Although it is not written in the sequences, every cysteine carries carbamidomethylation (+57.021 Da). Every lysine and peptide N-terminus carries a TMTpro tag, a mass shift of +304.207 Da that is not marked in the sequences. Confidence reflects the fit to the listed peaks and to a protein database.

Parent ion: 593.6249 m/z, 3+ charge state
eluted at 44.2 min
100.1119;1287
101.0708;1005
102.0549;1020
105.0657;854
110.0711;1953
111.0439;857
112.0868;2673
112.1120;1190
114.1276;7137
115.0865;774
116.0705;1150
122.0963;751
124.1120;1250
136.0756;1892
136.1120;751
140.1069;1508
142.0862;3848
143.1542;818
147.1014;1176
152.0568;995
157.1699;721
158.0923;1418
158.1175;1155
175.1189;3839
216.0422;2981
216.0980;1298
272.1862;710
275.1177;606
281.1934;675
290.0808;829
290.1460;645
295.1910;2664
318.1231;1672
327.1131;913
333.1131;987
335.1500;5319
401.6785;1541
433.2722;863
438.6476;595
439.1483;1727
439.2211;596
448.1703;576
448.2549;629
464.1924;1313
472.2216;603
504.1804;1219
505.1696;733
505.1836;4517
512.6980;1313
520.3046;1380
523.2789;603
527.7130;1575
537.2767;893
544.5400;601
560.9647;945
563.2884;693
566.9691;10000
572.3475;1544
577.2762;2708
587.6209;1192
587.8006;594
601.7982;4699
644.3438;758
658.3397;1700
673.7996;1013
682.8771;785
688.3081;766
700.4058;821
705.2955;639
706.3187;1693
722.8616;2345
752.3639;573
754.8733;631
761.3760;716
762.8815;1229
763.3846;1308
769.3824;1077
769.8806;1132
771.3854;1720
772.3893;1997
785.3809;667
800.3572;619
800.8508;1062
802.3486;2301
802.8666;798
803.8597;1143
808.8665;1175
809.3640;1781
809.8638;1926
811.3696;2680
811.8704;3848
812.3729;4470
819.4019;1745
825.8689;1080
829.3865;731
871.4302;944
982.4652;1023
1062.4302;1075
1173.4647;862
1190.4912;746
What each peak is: 335.1500 (y2), 601.7982 (b6^2+), 175.1189 (y1), 216.0422 (immonium Y(ph)), 577.2762 (y4), 112.0868 (immonium R-NH3), 295.1910 (b2^2+), 722.8616 (b8^2+), 136.0756 (immonium Y), 819.4019 (y6), 658.3397 (b7^2+), 706.3187 (y5), 318.1231 (y2-NH3), 572.3475 (b2-NH3), 158.0923 (y1-NH3), 464.1924 (y3), 587.6209 (parent-H2O^3+), 1062.4302 (y7), 102.0549 (immonium E), 673.7996 (y9^2+), 101.0708 (immonium Q), 560.9647 (parent-H3PO4^3+), 537.2767 (b5^2+), 433.2722 (b1), 1173.4647 (y8-NH3), 700.4058 (b3-NH3), 688.3081 (y5-H2O), 1190.4912 (y8), 472.2216 (b4-NH3^2+)
Possible identities:
1) QRQY(ph)LELECR, 99%
Elemental formula: C66[13C]7H121N20[15N]2O25PS
Theoretical neutral mass: 1777.8507 Da
Bond coverage: 9 of 9
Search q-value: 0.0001
From protein: Serine/threonine-protein kinase TAO1 (TAOK1, Q7L7X3)
Position in protein: 607-616
Observed mass: 1777.853 Da

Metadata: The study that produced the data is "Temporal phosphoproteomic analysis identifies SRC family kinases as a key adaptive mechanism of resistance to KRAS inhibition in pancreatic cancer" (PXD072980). Sample from Homo sapiens. The sample: strain: Panc 04.03; material: pancreatic cancer cells. Protein cleavage by trypsin. Fragmentation by HCD; spectra measured on Orbitrap Exploris 480.